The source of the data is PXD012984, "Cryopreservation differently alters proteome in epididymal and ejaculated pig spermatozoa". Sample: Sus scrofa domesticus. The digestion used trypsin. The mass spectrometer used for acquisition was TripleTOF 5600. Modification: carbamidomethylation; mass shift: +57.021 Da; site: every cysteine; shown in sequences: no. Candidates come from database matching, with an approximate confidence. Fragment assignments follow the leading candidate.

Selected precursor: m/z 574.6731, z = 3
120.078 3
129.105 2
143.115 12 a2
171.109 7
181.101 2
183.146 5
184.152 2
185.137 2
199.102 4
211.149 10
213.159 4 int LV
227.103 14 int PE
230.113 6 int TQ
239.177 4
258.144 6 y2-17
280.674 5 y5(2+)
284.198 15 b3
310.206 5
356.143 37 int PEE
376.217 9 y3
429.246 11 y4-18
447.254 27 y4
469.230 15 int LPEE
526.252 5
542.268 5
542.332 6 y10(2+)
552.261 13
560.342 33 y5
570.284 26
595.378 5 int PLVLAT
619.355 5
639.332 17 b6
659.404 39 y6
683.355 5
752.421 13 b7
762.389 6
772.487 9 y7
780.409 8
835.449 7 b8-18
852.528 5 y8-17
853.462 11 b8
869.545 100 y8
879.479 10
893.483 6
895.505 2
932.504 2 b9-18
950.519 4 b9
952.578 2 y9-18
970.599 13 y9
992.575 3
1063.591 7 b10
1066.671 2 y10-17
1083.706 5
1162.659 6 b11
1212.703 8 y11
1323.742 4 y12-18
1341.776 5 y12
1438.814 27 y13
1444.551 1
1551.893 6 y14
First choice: GLLPEELTPLVLATQK - almost certain, 99%
Modifications: none
Formula: C79H136N18O24
Calculated mass: 1720.9975 Da
Precursor mass error: -0.0 ppm
Bonds covered: 12 of 15
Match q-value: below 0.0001
Order taken from the database: G1-L2, T14-K16